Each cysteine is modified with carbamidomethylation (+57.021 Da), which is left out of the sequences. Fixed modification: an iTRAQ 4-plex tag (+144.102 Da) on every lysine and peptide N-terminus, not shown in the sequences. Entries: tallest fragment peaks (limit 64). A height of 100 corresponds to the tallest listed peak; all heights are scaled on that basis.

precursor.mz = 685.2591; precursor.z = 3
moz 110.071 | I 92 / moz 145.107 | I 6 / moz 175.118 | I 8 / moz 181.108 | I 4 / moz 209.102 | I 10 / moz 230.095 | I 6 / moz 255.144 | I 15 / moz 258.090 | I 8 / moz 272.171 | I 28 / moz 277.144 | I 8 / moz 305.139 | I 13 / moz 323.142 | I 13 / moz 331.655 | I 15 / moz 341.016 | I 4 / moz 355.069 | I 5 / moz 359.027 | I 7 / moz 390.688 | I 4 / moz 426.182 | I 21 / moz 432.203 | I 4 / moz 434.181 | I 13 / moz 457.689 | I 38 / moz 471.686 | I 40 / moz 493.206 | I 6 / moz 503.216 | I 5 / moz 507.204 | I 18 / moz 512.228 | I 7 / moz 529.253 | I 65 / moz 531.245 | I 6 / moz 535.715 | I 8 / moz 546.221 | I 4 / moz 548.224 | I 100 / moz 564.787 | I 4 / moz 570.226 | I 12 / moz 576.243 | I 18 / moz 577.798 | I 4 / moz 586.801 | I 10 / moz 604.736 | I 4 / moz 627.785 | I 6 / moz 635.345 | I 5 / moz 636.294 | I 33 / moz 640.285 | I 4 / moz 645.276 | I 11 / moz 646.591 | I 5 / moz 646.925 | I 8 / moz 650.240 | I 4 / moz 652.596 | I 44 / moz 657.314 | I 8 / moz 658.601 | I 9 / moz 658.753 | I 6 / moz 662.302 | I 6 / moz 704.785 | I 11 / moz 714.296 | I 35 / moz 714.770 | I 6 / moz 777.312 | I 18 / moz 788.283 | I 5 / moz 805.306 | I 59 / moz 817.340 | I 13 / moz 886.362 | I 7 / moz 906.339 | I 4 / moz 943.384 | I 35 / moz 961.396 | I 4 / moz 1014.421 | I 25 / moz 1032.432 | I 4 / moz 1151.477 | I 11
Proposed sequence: CENPCHAGS[Phospho]CQPCPR
Confidence: very high
Lower-ranked matches: none close
Modified residues: phosphorylation on S9
Calculated mass: 2052.7546 Da
Bond coverage: 14 of 14
Observed mass: 2052.755 Da
Order not shown by the fragments: none
Labelled peaks: 110.071 is imm. H, 145.107 is whole tag, 175.118 is y_1, 181.108 is HA-CO internal, 209.102 is HA internal, 230.095 is PC-CO internal, 255.144 is y_2-NH3, 258.090 is PC internal, 272.171 is y_2, 277.144 is a_1, 305.139 is b_1, 432.203 is y_3, 434.181 is b_2, 471.686 is b_6^2+, 507.204 is b_7^2+, 512.228 is y_4-NH3, 529.253 is y_4, 535.715 is b_8^2+, 548.224 is b_3, 570.226 is b_9-H3PO4^2+, 576.243 is y_10-H3PO4^2+, 640.285 is y_5-NH3, 645.276 is b_4, 650.240 is b_10-H3PO4^2+, 652.596 is prec-H3PO4^3+, 657.314 is y_5, 704.785 is y_12-H3PO4^2+, 777.312 is a_5, 788.283 is b_5-NH3, 805.306 is b_5, 817.340 is y_6, 886.362 is y_7-H3PO4, 943.384 is y_8-H3PO4, 1014.421 is y_9-H3PO4, 1151.477 is y_10-H3PO4

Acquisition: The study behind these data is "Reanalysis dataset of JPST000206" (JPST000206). Material from Homo sapiens was analysed. Recorded for this sample: strain: HCT116; material: cells; extract: IMAC phosphopeptide enrichment; itraq mix: metastatic clone (116, 117) and non-metastatic parent clone (114, 115). Digestion protease: trypsin. Measured on LTQ Orbitrap Velos.